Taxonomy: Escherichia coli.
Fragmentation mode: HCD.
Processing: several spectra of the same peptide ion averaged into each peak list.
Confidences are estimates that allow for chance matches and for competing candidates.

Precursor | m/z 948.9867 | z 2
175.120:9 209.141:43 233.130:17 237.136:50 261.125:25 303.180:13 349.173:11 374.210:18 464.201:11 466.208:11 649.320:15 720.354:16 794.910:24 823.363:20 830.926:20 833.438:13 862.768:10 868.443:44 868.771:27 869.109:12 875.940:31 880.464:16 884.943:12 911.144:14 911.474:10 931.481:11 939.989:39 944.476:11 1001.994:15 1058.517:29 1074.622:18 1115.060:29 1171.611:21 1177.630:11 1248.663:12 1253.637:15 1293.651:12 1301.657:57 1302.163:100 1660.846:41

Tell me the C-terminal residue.
The residue is lysine (K).

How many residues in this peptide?
It contains 18 residues.

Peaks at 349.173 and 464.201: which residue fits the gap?
Gap: 115.028 | Match: aspartate (D) | Residue mass: 115.027

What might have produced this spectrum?
1. HVGGDELDKLLAGKDSDK [99%]

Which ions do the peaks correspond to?
349.173 y3 +SDK, 464.201 y4 +D, 649.320 y6 +GK, 720.354 y7 +A, 833.438 y8 +L, 1074.622 y10 +KL, 1660.846 y16, 830.926 y16^2, 880.464 y17^2 +V, 237.136 b2 +HV, 466.208 b5 +GGD, 823.363 b8 +ELD, 1177.630 b11 +KLL, 1248.663 b12 +A, 875.940 b17^2, 209.141 a2, 939.989 parent-H2O^2